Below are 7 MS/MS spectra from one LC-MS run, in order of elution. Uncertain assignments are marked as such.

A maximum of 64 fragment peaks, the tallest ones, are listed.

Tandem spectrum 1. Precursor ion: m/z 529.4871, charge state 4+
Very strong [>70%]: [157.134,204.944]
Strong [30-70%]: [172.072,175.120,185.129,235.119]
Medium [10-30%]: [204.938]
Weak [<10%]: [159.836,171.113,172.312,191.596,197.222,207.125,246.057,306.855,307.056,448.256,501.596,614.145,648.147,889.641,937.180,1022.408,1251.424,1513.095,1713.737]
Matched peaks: no assignments
Putative IDs: unknown

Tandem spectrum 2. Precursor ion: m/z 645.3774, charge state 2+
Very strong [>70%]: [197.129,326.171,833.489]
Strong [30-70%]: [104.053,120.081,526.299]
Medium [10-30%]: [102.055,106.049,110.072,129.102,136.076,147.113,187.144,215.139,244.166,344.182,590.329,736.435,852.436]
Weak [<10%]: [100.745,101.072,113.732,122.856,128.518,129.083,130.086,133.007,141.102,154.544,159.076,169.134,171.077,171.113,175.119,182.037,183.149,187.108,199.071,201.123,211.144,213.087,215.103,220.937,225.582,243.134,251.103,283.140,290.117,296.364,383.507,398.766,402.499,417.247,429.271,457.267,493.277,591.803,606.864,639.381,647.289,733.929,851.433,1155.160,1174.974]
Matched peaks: {"147.11": "y1", "244.17": "y2", "526.30": "y5", "639.38": "y6", "736.44": "y7", "833.49": "y8", "417.25": "y8 2+", "215.14": "b2", "344.18": "b3", "457.27": "b4", "129.10": "y1-H2O", "130.09": "y1-NH3", "197.13": "b2-H2O", "326.17": "b3-H2O", "187.14": "a2", "429.27": "a4", "183.15": "int. IP-CO", "211.14": "int. IP", "243.13": "int. EI", "283.14": "int. PGQ", "493.28": "int. PLPGQ", "590.33": "int. PPLPGQ", "101.07": "immonium Q", "102.06": "immonium E"}
Putative IDs:
1. LTEIPPLPGQPK (99%)
Mods: none; Mass error: +0.9 ppm; Cleavages seen: 8 of 11

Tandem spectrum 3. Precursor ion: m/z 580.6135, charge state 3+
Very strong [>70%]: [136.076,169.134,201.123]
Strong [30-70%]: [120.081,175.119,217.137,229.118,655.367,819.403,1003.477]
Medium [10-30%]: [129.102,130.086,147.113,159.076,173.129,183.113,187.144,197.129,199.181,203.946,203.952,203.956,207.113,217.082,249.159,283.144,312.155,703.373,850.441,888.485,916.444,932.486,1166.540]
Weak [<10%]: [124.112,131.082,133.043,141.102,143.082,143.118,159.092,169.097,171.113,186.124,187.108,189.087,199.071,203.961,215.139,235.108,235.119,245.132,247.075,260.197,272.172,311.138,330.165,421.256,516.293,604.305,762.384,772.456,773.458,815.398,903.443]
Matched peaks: no assignments
Putative IDs: none found

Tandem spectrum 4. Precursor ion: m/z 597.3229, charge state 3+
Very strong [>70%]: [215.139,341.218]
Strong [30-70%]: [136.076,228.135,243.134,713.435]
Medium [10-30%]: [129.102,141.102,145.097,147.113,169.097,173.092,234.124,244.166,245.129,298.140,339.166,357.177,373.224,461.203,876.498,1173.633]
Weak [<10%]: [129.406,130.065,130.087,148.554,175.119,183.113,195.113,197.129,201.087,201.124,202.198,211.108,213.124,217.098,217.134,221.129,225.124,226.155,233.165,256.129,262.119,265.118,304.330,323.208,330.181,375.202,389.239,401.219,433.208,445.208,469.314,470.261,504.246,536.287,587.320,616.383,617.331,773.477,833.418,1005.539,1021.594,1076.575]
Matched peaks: no assignments
Putative IDs: unassigned

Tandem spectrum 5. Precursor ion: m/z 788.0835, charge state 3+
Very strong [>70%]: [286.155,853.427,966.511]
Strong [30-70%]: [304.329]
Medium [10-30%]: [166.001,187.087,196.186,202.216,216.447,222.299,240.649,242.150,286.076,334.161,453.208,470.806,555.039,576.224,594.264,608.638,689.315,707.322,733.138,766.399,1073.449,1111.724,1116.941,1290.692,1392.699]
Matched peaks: {"766.40": "y6", "853.43": "y7", "966.51": "y8", "1290.69": "y11", "286.16": "b2"}
Putative IDs:
1. VWLQDIYGPPNIISVEDYLK (90%)
Mods: none; Mass error: +1.3 ppm; Cleavages seen: 5 of 19

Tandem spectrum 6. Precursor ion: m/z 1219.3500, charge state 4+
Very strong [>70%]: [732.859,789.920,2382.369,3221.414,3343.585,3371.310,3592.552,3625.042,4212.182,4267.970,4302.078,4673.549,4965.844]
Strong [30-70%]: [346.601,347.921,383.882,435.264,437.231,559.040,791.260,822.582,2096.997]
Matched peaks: no assignments
Putative IDs: no reliable match

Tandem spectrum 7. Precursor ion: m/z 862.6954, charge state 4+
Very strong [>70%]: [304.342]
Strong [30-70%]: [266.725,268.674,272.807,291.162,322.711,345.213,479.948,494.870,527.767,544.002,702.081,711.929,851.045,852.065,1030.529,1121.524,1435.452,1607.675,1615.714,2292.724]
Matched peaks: no assignments
Putative IDs: no reliable match

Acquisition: The enzyme used for digestion was trypsin. MS instrument: Q Exactive.